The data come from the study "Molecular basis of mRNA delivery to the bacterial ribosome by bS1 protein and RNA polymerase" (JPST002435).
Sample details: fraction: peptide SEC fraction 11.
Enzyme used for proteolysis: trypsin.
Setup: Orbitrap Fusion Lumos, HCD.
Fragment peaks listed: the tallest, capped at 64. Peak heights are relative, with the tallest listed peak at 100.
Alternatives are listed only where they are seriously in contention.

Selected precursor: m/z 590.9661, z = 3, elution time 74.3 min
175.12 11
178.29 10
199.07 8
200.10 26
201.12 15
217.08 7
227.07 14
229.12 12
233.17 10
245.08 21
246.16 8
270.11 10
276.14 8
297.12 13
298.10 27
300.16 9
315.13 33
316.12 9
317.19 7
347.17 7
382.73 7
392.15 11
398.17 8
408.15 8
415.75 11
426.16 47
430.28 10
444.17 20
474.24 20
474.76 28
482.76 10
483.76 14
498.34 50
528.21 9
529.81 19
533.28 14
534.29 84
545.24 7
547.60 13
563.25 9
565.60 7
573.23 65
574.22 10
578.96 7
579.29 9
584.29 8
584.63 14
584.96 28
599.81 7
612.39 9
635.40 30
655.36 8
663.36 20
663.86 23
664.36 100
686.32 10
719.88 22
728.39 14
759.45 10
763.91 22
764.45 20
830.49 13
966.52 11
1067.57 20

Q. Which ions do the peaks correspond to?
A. 175.12 -> y1, 498.34 -> y4, 635.40 -> y5, 764.45 -> y6, 382.73 -> y6 2+, 966.52 -> y7, 483.76 -> y7 2+, 1067.57 -> y8, 534.29 -> y8 2+, 664.36 -> y10 2+, 728.39 -> y11 2+, 763.91 -> y12 2+, 245.08 -> b2, 316.12 -> b3, 444.17 -> b4, 474.76 -> y7-H2O 2+, 655.36 -> y10-H2O 2+, 719.88 -> y11-NH3 2+, 227.07 -> b2-H2O, 298.10 -> b3-H2O, 426.16 -> b4-H2O, 573.23 -> b5-H2O, 574.22 -> b5-NH3, 686.32 -> b6-H2O, 217.08 -> a2, 584.96 -> prec-H2O 3+, 200.10 -> int(AQ), 276.14 -> int(QF), 315.13 -> int(DAQ), 347.17 -> int(AQF)

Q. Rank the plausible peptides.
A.
- EDAQFITW[Oxidation]EHPLIR (90%)

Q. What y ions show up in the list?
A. y1, y4, y5, y6, y7, y8, y10, y11 and y12.

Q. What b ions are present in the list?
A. b2, b3 and b4.

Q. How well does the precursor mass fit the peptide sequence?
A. The m/z should be 590.9652 in theory, so the error is +1.6 ppm.

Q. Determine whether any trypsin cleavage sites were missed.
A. None were missed.